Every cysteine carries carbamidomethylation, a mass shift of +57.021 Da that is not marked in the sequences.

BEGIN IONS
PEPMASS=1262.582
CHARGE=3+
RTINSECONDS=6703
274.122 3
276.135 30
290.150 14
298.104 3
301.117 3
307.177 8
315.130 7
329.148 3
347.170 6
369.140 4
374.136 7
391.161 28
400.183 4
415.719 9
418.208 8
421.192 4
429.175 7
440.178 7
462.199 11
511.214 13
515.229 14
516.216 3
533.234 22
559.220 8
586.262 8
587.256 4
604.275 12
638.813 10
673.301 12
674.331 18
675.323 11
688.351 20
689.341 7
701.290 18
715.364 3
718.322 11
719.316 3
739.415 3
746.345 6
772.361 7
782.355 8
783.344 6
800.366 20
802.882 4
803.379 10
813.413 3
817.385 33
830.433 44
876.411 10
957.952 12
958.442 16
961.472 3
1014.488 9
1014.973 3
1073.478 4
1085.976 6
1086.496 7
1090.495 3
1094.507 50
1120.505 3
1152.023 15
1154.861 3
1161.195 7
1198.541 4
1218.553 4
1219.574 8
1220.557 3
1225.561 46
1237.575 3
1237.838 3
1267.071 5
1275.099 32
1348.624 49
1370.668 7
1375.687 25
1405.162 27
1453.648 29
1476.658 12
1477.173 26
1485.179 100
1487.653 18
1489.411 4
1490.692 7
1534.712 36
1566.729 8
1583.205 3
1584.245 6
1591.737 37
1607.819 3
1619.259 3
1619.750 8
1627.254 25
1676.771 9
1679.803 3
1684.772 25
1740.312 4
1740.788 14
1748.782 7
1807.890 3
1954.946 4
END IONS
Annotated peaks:
674.33	y5
830.43	y6
415.72	y6^2
638.81	y10^2
1375.69	y11
688.35	y11^2
802.88	y13^2
876.41	y14^2
957.95	y15^2
1014.49	y16^2
1094.51	y17^2
1152.02	y18^2
1225.56	y19^2
1275.10	y20^2
1348.62	y21^2
1405.16	y22^2
1485.18	y23^2
1534.71	y24^2
1591.74	y25^2
1627.25	y26^2
1684.77	y27^2
1748.78	y28^2
290.15	b3
418.21	b4
533.23	b5
604.28	b6
718.32	b7
817.39	b8
1090.50	b10
1237.58	b11
813.41	y6-NH3
1476.66	y23-NH3^2
1583.21	y25-NH3^2
515.23	b5-H2O
516.22	b5-NH3
586.26	b6-H2O
701.29	b7-NH3
800.37	b8-NH3
1073.48	b10-NH3
1219.57	b11-H2O
1220.56	b11-NH3
274.12	CL internal
276.14	FQ internal
301.12	DAN internal
315.13	QDA internal
329.15	NDV internal
347.17	AFQ internal
391.16	FQD internal
400.18	DANV internal
421.19	CLF internal
429.18	QDAN internal
462.20	AFQD internal
Rank 1: AAFQDANVCLFVFDCIYFNDVSLMDRPLCER (prob. 0.99)
Formula: C167H249N43O50S4; Calculated mass: 3784.7146 Da; Matched intensity: 72%; Bond coverage: 20 of 30; Order not fixed by the main ion series: A1-F3, N19-D20, S22-D25, P27-R31

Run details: The sample comes from Homo sapiens. Sample details: treatment: SP1 motif DNA; method: label-free; reduction/alkylation: DTT and iodoacetamide. Digestion protease: trypsin. Which fragmentation method? HCD.